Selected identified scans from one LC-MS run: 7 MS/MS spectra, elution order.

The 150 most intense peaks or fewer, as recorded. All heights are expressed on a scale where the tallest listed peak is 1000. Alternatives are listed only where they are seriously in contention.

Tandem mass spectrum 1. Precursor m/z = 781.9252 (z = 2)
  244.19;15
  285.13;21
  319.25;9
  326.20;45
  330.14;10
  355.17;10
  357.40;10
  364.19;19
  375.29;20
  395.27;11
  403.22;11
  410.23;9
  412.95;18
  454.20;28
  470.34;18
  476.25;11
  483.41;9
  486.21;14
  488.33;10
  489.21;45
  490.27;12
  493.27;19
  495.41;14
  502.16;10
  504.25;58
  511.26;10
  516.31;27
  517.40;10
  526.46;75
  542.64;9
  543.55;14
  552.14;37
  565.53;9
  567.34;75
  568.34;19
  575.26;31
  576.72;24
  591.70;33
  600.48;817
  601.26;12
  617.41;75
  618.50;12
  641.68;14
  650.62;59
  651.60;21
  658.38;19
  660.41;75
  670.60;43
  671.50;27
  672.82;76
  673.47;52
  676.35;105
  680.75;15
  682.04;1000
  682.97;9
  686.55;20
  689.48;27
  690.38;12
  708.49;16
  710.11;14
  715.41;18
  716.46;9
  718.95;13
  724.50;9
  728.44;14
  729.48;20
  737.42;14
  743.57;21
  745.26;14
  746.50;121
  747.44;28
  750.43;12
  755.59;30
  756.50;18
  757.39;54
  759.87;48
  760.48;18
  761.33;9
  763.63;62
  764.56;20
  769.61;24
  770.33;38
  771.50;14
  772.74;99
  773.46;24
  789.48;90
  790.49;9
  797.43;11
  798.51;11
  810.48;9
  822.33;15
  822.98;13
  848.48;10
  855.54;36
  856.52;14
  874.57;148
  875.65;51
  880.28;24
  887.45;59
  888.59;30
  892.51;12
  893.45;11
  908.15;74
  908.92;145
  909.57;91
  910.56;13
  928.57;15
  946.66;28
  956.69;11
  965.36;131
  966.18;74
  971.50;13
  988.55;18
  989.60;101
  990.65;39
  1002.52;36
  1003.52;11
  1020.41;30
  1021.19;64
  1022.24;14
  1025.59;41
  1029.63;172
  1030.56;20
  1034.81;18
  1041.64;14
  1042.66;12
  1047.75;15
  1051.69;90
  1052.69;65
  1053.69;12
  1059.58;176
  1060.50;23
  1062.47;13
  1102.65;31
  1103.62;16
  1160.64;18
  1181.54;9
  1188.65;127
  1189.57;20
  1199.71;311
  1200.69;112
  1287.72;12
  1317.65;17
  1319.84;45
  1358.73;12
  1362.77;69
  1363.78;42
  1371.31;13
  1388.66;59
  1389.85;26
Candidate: TVYPLDKETIIDR
Conf.: firm
Runners-up: none
Modifications: none | Molecular formula: C70H115N17O23 | Matched intensity: 49% | Bond coverage: 9 of 12 | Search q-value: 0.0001 | Protein match: Pyruvate dehydrogenase E1 component subunit beta (NWMN_1422, A0A0H3KGN6) | Location: 238-250
Peak identities: 682.04 (y11 2+), 600.48 (y10 2+), 1199.71 (y10), 1029.63 (b9-H2O), 874.57 (y7), 746.50 (y6), 1200.69 (y10 iso1), 989.60 (y8), 772.74 (p-H2O 2+), 789.48 (a7), 617.41 (y5), 1362.77 (y11), 1388.66 (b12), 875.65 (y7 iso1), 1363.78 (y11 iso1), 990.65 (y8 iso1), 1102.65 (y9), 747.44 (y6 iso1), 946.66 (b8), 689.48 (b6), 516.31 (y4), 1389.85 (b12 iso1), 729.48 (y6-NH3), 1103.62 (y9 iso1), 618.50 (y5 iso1), 690.38 (b6 iso1), 517.40 (y4 iso1)

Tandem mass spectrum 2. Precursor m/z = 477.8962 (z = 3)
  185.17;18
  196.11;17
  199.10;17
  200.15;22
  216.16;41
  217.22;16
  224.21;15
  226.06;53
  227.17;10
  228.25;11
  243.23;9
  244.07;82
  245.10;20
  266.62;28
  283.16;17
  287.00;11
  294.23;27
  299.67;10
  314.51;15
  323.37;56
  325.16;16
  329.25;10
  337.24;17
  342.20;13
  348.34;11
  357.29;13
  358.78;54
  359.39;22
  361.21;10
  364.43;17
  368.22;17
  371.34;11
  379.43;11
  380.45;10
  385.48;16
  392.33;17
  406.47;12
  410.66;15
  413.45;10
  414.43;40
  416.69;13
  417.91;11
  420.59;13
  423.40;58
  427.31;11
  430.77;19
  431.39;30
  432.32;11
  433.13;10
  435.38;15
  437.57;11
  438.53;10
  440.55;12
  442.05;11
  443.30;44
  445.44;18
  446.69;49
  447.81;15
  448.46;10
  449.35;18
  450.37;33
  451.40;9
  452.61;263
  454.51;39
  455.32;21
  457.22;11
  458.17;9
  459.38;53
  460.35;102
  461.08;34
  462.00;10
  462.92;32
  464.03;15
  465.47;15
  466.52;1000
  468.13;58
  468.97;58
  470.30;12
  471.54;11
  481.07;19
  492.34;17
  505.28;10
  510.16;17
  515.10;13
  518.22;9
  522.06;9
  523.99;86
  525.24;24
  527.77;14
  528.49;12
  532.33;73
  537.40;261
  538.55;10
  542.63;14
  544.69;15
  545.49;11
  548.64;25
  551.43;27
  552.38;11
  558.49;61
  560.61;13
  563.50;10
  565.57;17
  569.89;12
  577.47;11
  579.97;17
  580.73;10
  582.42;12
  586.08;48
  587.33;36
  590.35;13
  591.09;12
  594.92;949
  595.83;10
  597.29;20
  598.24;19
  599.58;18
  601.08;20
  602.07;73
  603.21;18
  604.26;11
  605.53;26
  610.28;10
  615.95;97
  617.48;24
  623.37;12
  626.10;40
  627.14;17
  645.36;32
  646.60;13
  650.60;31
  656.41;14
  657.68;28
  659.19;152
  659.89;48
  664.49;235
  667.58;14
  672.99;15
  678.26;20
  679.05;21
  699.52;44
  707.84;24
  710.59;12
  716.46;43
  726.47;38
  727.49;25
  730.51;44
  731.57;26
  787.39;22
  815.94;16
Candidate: NEDIDEAITHFK
Conf.: firm
Runners-up: none
Modifications: none | Molecular formula: C62H94N16O23 | Matched intensity: 26% | Bond coverage: 7 of 11 | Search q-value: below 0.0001 | Protein match: Uncharacterized protein (NWMN_1521, A0A0H3K8H8) | Location: 185-196
Peak identities: 594.92 (y10 2+), 537.40 (y9 2+), 659.19 (y11 2+), 244.07 (b2), 532.33 (y4), 587.33 (b5), 645.36 (y5), 294.23 (y2), 787.39 (b7)

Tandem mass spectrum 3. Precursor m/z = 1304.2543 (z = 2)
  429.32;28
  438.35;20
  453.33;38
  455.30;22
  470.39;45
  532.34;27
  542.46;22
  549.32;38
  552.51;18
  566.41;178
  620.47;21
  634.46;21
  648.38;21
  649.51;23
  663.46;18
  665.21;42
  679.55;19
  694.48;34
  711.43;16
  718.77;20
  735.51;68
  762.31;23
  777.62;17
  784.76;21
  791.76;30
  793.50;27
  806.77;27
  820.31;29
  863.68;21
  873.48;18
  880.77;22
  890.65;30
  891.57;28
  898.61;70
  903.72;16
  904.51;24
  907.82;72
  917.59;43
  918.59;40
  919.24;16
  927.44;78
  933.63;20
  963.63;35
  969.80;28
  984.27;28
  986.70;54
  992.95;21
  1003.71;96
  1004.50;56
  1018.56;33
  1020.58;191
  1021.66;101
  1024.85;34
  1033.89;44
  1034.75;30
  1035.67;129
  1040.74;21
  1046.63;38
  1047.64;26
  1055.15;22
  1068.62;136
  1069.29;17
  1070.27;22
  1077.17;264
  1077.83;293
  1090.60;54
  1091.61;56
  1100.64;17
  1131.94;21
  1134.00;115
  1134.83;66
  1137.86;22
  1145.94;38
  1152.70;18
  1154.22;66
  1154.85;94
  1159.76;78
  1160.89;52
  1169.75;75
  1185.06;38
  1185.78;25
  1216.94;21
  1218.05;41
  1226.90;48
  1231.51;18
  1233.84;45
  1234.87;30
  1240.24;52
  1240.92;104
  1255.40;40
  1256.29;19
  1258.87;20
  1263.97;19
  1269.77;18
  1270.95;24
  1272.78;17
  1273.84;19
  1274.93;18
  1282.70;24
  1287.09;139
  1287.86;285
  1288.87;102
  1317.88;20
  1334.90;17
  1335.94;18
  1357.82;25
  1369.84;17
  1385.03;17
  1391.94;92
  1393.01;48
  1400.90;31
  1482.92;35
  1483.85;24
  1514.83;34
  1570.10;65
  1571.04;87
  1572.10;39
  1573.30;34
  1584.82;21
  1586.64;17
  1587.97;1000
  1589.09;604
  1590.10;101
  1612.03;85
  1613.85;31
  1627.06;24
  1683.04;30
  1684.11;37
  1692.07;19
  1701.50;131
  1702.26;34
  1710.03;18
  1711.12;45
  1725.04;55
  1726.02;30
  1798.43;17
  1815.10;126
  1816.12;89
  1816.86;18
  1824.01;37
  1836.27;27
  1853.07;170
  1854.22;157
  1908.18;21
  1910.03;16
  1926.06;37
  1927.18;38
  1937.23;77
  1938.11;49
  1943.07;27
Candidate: VGNALPLQNIPVGTVVHNIELKPGK
Conf.: firm
Runners-up: none
Modifications: none | Molecular formula: C118H199N33O33 | Matched intensity: 40% | Bond coverage: 13 of 24 | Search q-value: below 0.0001 | Protein match: Large ribosomal subunit protein uL2 (rplB, A6QJ89) | Location: 126-150
Peak identities: 1587.97 (y15), 1589.09 (y15 iso1), 1077.17 (y20 2+), 1020.58 (b10), 1035.67 (y9), 1815.10 (y17), 1134.00 (y21 2+), 1021.66 (b10 iso1), 1003.71 (b10-NH3), 1391.94 (y13), 1816.12 (y17 iso1), 1571.04 (y15-NH3), 1937.23 (b19), 898.61 (y8), 1938.11 (b19 iso1), 1393.01 (y13 iso1), 1233.84 (y11), 1572.10 (y15-NH3 iso1), 1824.01 (b18), 1684.11 (y16-NH3), 1234.87 (y11 iso1), 1683.04 (y16-H2O), 429.32 (y4), 793.50 (b8), 1943.07 (y18), 1357.82 (b14-NH3), 455.30 (b5), 542.46 (y5), 648.38 (b7-NH3), 438.35 (b5-NH3), 1710.03 (b17), 1100.64 (b11-NH3)

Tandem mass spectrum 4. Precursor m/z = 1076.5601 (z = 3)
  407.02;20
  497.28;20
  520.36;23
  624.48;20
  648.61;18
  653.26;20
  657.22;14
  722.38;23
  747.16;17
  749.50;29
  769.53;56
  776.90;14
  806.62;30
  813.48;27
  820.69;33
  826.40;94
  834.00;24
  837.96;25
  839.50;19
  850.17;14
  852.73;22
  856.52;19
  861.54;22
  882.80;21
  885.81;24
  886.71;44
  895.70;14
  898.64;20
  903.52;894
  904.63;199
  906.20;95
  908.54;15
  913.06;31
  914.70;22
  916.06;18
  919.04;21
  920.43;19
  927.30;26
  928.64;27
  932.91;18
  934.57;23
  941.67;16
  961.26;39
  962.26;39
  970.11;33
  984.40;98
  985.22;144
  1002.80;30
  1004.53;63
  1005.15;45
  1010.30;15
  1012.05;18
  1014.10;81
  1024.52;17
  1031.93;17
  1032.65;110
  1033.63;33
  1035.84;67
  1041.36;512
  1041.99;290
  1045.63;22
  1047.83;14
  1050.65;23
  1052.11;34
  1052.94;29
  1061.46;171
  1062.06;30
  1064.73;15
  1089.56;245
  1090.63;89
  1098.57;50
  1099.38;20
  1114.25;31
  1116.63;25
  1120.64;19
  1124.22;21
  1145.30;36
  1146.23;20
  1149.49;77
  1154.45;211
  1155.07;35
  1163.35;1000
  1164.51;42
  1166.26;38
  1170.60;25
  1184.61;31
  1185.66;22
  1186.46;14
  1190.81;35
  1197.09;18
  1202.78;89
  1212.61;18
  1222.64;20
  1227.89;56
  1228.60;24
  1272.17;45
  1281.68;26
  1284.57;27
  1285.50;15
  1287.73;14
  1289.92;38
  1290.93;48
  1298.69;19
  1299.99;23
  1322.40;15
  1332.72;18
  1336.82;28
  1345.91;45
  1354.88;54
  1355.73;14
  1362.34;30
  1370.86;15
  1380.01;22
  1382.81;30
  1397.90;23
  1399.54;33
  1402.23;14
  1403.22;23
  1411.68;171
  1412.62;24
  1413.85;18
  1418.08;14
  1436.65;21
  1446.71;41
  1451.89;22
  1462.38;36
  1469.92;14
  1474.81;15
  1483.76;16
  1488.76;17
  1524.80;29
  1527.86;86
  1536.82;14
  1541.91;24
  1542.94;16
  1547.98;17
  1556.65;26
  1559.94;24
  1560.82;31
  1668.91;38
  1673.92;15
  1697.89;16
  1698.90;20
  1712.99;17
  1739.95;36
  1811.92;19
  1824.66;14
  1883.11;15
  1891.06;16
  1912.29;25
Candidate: NLATGEKVEVGEAVGTIAAQSIGEPGTQLTMR
Conf.: firm
Runners-up: none
Modifications: none | Molecular formula: C136H231N39O49S | Matched intensity: 55% | Bond coverage: 17 of 31 | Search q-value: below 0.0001
Peak identities: 1163.35 (b24 2+), 903.52 (y8), 1041.36 (b10), 1089.56 (y10), 1154.45 (b24-H2O 2+), 904.63 (y8 iso1), 1061.46 (b22-H2O 2+), 1411.68 (b29 2+), 1032.65 (y9), 906.20 (b19 2+), 826.40 (b17-H2O 2+ or b17-NH3 2+), 1202.78 (y11), 1090.63 (y10 iso1), 1227.89 (b12), 1354.88 (b28 2+), 1290.93 (b27 2+), 1668.91 (b17), 1739.95 (b18), 1033.63 (y9 iso1), 970.11 (b20 2+), 806.62 (y7), 749.50 (y6), 813.48 (b8), 1559.94 (y15), 1541.91 (y15-H2O), 1397.90 (b14), 520.36 (y4), 1542.94 (y15-H2O iso1)

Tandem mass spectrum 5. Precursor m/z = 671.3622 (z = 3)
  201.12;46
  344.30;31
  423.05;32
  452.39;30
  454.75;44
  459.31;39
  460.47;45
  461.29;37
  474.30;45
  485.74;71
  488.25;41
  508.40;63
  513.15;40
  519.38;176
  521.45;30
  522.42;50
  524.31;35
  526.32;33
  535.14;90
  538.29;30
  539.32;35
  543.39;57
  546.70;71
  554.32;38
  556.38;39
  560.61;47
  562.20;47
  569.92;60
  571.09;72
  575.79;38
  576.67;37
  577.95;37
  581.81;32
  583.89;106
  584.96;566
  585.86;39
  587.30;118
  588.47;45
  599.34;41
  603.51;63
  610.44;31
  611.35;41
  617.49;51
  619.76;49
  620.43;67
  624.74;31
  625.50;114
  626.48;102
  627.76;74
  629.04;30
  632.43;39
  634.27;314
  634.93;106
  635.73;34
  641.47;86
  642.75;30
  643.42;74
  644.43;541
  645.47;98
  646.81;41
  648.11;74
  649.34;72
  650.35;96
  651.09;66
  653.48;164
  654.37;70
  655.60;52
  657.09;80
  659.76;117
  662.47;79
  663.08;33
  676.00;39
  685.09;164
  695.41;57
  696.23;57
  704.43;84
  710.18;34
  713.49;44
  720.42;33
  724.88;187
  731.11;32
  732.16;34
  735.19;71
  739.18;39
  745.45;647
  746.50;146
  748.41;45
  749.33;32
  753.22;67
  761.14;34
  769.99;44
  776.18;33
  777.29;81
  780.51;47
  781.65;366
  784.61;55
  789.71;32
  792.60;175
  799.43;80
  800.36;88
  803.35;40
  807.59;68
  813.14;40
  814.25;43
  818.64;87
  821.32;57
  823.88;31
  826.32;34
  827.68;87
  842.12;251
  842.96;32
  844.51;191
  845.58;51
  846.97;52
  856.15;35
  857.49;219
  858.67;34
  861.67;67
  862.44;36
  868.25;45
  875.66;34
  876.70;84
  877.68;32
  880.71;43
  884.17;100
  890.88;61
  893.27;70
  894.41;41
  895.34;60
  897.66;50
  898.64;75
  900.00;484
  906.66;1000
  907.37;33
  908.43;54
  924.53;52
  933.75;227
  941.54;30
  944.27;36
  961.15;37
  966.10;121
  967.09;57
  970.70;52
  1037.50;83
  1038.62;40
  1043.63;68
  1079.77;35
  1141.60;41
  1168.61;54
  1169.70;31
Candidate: VQVEHTITEMVTGIDIVK
Conf.: firm
Runners-up: none
Modifications: none | Molecular formula: C88H150N22O29S | Matched intensity: 32% | Bond coverage: 10 of 17 | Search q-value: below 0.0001 | Protein match: Pyruvate carboxylase (pycA, A0A0H3JRU9) | Location: 295-312
Peak identities: 745.45 (y7), 584.96 (b10 2+), 644.43 (y6), 634.27 (b11 2+), 933.75 (b17 2+), 844.51 (y8), 519.38 (b9 2+), 685.09 (b12 2+), 746.50 (y7 iso1), 587.30 (y5), 659.76 (y12 2+), 625.50 (b11-H2O 2+), 884.17 (b16 2+ or y16-H2O 2+), 645.47 (y6 iso1), 827.68 (b15 2+), 818.64 (b15-H2O 2+), 704.43 (b13-H2O 2+), 1037.50 (b9), 1168.61 (b10), 908.43 (b8), 845.58 (y8 iso1), 588.47 (y5 iso1), 474.30 (y4), 1038.62 (b9 iso1), 1169.70 (b10 iso1)

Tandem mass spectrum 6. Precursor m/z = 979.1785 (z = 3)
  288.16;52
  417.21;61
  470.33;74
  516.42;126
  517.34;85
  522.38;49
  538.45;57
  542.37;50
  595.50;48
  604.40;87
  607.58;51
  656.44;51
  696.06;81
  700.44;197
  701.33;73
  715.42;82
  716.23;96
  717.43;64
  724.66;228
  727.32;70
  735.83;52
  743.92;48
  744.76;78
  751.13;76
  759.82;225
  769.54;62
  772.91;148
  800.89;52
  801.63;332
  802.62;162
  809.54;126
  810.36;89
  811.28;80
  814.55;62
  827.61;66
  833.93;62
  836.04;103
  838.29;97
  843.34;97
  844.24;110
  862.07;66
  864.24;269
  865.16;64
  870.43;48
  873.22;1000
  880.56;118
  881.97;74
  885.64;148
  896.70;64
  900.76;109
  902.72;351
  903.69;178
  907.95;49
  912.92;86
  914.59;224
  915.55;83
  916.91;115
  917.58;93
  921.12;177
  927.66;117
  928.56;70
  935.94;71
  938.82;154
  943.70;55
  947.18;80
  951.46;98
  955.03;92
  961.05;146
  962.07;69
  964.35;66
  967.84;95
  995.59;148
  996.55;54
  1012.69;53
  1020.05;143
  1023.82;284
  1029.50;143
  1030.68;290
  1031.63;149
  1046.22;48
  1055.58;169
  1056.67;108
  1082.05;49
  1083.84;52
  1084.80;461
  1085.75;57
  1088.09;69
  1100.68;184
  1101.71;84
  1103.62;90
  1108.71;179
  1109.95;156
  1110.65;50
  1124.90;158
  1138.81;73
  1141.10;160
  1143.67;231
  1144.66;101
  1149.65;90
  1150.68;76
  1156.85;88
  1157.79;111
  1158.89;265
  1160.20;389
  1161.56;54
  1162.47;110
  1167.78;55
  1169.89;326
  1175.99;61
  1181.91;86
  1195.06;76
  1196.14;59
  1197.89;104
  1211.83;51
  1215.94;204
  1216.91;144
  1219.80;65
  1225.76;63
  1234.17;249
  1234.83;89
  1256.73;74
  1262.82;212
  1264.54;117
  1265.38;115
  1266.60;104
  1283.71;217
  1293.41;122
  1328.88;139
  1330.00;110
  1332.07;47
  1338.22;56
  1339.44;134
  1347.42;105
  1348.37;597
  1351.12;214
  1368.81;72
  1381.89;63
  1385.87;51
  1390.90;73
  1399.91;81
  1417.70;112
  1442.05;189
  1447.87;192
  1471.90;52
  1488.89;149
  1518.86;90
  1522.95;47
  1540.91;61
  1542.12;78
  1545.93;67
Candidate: LGANSLLSAIYGGTVAGPNAIDYISNIDR
Conf.: good
Runners-up: none
Modifications: none | Molecular formula: C129H207N35O43 | Matched intensity: 14% | Bond coverage: 9 of 28 | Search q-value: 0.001 | Protein match: succinate dehydrogenase (sdhA, A0A0H3K851) | Location: 387-415
Peak identities: 1143.67 (b12-NH3), 724.66 (y13 2+), 914.59 (b20 2+), 700.44 (y6-NH3 or b15-H2O 2+), 1447.87 (y13), 1108.71 (y9), 1488.89 (b16), 995.59 (y8), 809.54 (y15 2+ or b9-H2O), 880.56 (y7), 1417.70 (b15), 1144.66 (b12-NH3 iso1), 1518.86 (y14), 1103.62 (b11), 604.40 (y5), 1390.90 (y12), 1545.93 (b17), 827.61 (b9), 538.45 (b6-H2O), 996.55 (y8 iso1)

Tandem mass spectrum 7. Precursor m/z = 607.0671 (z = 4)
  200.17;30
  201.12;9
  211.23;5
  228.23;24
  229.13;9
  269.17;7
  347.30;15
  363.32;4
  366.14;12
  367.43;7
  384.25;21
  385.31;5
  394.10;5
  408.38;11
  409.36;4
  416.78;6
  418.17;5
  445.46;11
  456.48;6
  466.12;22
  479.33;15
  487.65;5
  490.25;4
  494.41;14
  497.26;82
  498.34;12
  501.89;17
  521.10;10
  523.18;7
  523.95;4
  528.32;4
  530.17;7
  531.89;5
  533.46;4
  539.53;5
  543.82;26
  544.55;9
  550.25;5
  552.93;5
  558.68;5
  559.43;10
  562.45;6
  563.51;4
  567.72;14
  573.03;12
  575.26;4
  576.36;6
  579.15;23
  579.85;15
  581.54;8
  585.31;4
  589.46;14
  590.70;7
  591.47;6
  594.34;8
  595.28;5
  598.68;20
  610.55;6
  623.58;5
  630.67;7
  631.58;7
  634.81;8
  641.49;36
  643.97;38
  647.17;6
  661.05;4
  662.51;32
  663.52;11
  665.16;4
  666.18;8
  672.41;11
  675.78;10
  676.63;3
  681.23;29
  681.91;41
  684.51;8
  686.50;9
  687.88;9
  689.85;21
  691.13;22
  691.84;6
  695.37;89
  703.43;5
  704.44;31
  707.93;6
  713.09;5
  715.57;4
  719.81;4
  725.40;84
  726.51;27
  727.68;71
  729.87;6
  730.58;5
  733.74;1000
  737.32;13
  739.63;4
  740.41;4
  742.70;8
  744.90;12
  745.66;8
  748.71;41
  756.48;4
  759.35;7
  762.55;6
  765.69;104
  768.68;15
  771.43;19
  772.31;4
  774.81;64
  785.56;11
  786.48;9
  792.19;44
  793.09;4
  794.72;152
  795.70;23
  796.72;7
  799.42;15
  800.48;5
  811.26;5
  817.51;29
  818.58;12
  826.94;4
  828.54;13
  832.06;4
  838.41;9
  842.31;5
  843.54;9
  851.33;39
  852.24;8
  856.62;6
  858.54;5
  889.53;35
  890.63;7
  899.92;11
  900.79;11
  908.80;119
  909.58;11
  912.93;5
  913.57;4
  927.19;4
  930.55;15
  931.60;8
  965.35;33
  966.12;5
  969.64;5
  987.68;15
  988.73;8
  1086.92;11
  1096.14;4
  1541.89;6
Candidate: NIDGSKDISDVTKDVIDILDHL
Conf.: firm
Runners-up: none
Modifications: none | Molecular formula: C104H173N27O39 | Matched intensity: 61% | Bond coverage: 11 of 21 | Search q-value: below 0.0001 | Protein match: Adenylate kinase (adk, P65201) | Location: 194-215
Peak identities: 733.74 (y20 3+), 794.72 (b15 2+), 908.80 (b17 2+), 765.69 (b21 3+ or y21-NH3 3+), 695.37 (y19 3+), 725.40 (y6), 497.26 (y4), 792.19 (y14 2+), 748.71 (y13 2+), 681.91 (y12-H2O 2+), 851.33 (b16 2+), 643.97 (b18 3+), 641.49 (y11 2+), 965.35 (b18 2+), 200.17 (a2), 726.51 (y6 iso1), 228.23 (b2), 691.13 (y12 2+), 384.25 (y3), 498.34 (y4 iso1), 385.31 (y3 iso1)

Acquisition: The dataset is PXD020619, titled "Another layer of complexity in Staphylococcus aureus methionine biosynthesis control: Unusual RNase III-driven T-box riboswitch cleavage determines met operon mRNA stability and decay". This sample is of Staphylococcus aureus subsp. aureus str. Newman origin. Sample details: strain: Newman; material: cells; medium: chemically defined medium without methionine; treatment: methionine addition after methionine deprivation; dose: 10 mM methionine; time: 240 min after methionine addition; method: Orbitrap Elite, label-free. Peptides were produced with trypsin as the protease. Fragmented using CID. The fragment scans are low resolution (about ±0.5 m/z).